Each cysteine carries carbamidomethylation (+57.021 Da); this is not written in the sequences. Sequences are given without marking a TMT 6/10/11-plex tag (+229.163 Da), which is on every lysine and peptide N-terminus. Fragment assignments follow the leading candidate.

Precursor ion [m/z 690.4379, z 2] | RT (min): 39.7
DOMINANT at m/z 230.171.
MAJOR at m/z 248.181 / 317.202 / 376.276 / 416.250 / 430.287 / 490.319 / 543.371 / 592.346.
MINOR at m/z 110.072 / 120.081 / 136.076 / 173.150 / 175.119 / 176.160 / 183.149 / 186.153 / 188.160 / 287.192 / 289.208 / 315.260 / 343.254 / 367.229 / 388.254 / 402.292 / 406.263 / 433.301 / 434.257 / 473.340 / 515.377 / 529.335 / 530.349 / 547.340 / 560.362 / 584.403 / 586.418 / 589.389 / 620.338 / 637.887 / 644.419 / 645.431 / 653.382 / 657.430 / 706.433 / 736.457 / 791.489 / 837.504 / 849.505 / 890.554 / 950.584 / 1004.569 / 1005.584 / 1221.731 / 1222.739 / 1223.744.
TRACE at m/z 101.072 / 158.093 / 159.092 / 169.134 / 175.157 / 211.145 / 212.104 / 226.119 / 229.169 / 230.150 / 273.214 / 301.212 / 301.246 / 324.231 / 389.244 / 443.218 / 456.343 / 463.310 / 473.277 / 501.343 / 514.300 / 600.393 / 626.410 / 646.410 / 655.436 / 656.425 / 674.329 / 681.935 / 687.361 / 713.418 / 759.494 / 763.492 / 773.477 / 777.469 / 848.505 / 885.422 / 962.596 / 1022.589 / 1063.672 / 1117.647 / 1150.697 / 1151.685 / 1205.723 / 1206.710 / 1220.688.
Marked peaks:
376.276,y_1 +K
490.319,y_2 +N
589.389,y_3 +V
736.457,y_4 +F
837.504,y_5 +T
950.584,y_6 +I
1063.672,y_7 +L
317.202,b_1 +S
430.287,b_2 +L
543.371,b_3 +I
644.419,b_4 +T
791.489,b_5 +F
890.554,b_6 +V
626.410,b_4-18
773.477,b_5-18
289.208,a_1
402.292,a_2
515.377,a_3
763.492,a_5
120.081,imm F
230.171,tag ion
ID: SLITFVNK
Estimated probability: 99%
Mods: only the fixed ones | Mass error: +1.6 ppm | Explained intensity: 46% | Protein match: Beta-parvin (PARVB, Q9HBI1) | Residues: 259-266 | Residues whose order the peaks leave open: none
Apparently also in the isolation window: SLIYAASSLQSGVPSK, 3+, precursor 689.41. Ions: y_2 463.310, y_3 560.362, b_4 706.433, b_5 777.469, b_6 848.505

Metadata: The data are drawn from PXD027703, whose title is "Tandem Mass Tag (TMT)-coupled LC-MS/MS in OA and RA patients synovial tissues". Origin (species): Homo sapiens. The sample: run type: fraction series; material: synovial tissue; mixed groups: rheumatoid arthritis pools and osteoarthritis pools; extract: high pH reversed-phase peptide fraction. Proteins were subjected to digestion with trypsin. The fragmentation method was HCD, and the measurements were made on Q Exactive.